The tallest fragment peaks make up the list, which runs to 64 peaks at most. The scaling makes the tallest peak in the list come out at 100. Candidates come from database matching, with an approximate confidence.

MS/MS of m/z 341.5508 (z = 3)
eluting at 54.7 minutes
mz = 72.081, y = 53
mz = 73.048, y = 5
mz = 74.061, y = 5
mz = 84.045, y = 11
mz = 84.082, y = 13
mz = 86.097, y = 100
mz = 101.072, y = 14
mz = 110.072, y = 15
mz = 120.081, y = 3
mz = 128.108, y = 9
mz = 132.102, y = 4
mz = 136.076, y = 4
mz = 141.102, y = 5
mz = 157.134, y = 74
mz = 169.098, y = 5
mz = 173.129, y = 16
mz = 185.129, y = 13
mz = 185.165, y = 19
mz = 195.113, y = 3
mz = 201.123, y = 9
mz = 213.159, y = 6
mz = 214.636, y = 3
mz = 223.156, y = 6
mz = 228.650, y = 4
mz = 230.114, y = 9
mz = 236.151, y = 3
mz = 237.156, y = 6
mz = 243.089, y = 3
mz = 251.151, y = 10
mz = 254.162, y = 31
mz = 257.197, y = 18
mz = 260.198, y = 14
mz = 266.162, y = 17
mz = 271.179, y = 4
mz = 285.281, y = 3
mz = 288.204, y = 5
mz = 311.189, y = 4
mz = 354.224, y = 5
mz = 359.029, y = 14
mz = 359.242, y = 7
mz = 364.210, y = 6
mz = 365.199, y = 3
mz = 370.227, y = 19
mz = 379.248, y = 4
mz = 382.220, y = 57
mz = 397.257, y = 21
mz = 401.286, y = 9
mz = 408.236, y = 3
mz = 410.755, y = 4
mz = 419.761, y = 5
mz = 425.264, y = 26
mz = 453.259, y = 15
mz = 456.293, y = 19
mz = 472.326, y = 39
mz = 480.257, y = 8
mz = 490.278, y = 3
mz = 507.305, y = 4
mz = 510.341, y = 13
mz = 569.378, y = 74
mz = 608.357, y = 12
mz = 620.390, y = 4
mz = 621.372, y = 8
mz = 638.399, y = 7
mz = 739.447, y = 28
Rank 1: ALVTQLHKL
Match probability: 0.99
Molecular formula: C47H83N13O12; Explained intensity: 56%; Protein's organism: Homo sapiens; Measured neutral mass: 1021.631 Da; Order not fixed by the main ion series: A1-L2
Peak identities: 86.10 imm. L/I, 157.13 a2, 72.08 imm. V, 739.45 y6, 397.26 y3, 185.17 int(LV-CO), 370.23 y6²⁺, 266.16 int(HK), 173.13 int(VT-CO), 110.07 imm. H, 260.20 y2, 101.07 imm. Q, 185.13 b2, 510.34 y4, 84.08 imm. K-NH3, 84.05 imm. Q-NH3, 251.15 int(LH), 230.11 int(TQ), 201.12 int(VT), 621.37 y5-NH3, 480.26 int(TQLH), 638.40 y5, 223.16 int(LH-CO), 213.16 int(LV), 419.76 y7²⁺, 74.06 imm. T, 311.19 y5-NH3²⁺, 379.25 y3-H2O, 507.31 int(QLHK), 410.76 y7-H2O²⁺, 132.10 y1

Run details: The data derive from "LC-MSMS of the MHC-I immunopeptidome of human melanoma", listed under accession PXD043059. Organism: Homo sapiens. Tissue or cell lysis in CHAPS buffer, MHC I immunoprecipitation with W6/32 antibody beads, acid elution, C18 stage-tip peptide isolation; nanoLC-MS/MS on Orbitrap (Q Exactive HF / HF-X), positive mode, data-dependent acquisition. Which protease was used? None; the peptides were measured undigested.